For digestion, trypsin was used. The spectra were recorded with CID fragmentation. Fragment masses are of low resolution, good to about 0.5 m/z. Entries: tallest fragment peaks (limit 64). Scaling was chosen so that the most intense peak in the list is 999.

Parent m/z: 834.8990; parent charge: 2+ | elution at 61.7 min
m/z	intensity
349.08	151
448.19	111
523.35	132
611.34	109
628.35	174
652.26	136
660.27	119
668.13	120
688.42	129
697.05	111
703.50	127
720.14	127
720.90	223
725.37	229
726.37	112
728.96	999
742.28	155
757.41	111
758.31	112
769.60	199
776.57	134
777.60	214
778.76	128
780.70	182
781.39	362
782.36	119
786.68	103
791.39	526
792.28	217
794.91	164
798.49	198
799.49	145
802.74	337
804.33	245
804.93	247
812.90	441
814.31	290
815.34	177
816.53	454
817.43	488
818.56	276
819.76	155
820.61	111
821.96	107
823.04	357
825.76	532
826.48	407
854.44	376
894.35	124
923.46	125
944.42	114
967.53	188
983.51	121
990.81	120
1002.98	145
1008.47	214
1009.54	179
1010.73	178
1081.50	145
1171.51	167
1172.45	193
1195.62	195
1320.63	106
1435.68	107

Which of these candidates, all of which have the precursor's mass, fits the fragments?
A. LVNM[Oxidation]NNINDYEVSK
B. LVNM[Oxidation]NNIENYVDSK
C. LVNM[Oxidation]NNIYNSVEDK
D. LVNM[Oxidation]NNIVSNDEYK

B. How many b and y ions match? 8 for A, 14 for B, 7 for C and 8 for D.

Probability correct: 99%
Peak labels: 728.96 = y12 2+, 825.76 = parent-H2O 2+, 854.44 = y7, 725.37 = y6, 798.49 = b7-NH3, 1195.62 = y10, 967.53 = y8, 349.08 = y3, 1081.50 = y9, 944.42 = b8, 726.37 = y6 isotope, 448.19 = y4, 611.34 = y5, 1435.68 = b12, 1320.63 = b11